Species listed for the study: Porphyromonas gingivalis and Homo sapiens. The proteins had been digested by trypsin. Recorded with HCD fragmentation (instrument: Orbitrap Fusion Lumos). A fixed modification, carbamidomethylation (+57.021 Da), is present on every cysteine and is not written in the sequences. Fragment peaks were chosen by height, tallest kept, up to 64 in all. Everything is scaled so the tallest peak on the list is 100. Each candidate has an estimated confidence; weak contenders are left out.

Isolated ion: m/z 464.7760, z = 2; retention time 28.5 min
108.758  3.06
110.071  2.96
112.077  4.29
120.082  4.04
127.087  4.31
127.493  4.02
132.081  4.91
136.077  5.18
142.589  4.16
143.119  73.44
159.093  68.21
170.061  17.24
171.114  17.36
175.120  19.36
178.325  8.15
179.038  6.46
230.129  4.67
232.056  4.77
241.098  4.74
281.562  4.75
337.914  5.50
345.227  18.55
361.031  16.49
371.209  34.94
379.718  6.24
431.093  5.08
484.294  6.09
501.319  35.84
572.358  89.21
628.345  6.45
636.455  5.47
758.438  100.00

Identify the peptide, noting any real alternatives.
AVWAK(fo)GIR (confidence 90%)

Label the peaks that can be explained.
a2 143.12, imm W 159.09, b2 171.11, y1 175.12, y3 345.23, y6-NH3 2+ 371.21, y6 2+ 379.72, y4-NH3 484.29, y4 501.32, y5 572.36, y6 758.44

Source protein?
Large ribosomal subunit protein eL31 (RPL31, P62899, Homo sapiens), residues 71 to 78.

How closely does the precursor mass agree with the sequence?
Calculated m/z: 464.7718; error: +9.0 ppm.

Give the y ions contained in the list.
y1, y3, y4, y5 and y6.

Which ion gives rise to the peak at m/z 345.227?
Identity of m/z 345.227: y3 - the last 3 residues (GIR), charge 1+.